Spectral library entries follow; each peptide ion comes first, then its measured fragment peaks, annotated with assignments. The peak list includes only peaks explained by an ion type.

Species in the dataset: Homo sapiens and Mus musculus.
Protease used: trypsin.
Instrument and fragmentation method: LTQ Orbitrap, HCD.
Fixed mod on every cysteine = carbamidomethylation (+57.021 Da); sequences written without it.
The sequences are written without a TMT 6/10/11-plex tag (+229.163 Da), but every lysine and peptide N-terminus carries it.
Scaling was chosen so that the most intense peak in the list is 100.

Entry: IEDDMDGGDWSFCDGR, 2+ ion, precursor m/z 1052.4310
112.087	4	Imm-R-NH3
120.081	8	Imm-F
133.043	6	Imm-C(cam)
158.092	14	y1-NH3
159.091	19	Imm-W
175.118	17	y1
215.113	8	y2-NH3
230.077	3	internal DGG
230.170	100	intact tag
232.140	90	y2
274.118	4	internal WS
276.064	8	internal CD
308.106	4	internal FC
315.259	24	a1
330.140	5	y3-NH3
333.085	4	internal CDG
343.254	20	b1
345.103	5	internal DGGD
347.166	5	y3
360.103	3	internal EDD
423.132	3	internal FCD
444.301	5	a2
472.296	14	b2
490.170	7	y4-NH3
507.197	4	y4
587.322	23	b3
654.264	4	y5
702.348	33	b4
741.297	5	y6
833.389	5	b5
909.365	3	y7-H2O
927.374	36	y7
948.415	17	b6
1005.437	3	b7
1062.459	4	b8
1156.442	20	y10
1157.445	26	y10 iso1
1177.483	18	b9
1178.486	21	b9 iso1
1402.510	5	y12
Confidence in the match: confident

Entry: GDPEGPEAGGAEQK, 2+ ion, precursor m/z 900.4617
155.081	2	internal GP
199.107	3	internal PE-CO
201.086	2	internal EA
227.102	6	internal PE
230.170	56	intact tag
259.196	4	a1
284.123	7	internal PEG
287.191	8	b1
298.139	4	internal PEA
355.161	3	internal GPEA
376.275	16	y1
402.218	100	b2
487.307	4	y2-NH3
499.271	3	b3
504.333	14	y2
581.255	2	internal PEGPEA
600.318	12	a4
615.365	2	y3-H2O
628.313	16	b4
633.376	7	y3
657.339	2	a5
685.333	9	b5
704.413	4	y4
761.434	8	y5
818.455	15	y6
883.440	9	a7
889.492	12	y7
911.429	9	b7
954.471	3	a8
982.466	4	b8
1000.523	2	y8-H2O
1039.487	3	b9
1096.508	4	b10
1115.586	8	y9
1139.552	2	a11
1167.546	2	b11
1172.607	11	y10
1296.584	3	b12
1301.648	2	y11
1380.690	2	y12-H2O
1398.701	13	y12
Confidence in the match: confident

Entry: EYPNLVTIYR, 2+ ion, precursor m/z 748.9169
136.075	17	Imm-Y
158.092	9	y1-NH3
175.119	45	y1
187.144	4	internal TI-CO
212.102	25	internal PN
215.139	7	internal TI
230.170	100	intact tag
321.155	17	y2-NH3
325.187	29	internal PNL
331.218	29	a1
338.182	11	y2
359.213	51	b1
375.166	5	internal YPN
424.255	10	internal PNLV
451.266	5	y3
494.281	15	a2
522.277	36	b2
552.313	10	y4
651.381	6	y5
705.377	5	a4
733.371	55	b4
764.463	8	y6
818.460	13	a5
846.455	36	b5
861.481	6	y7-NH3
878.507	5	y7
945.523	14	b6
975.560	42	y8
1028.560	9	b7-H2O
1046.571	12	b7
1138.622	28	y9
Confidence in the match: confident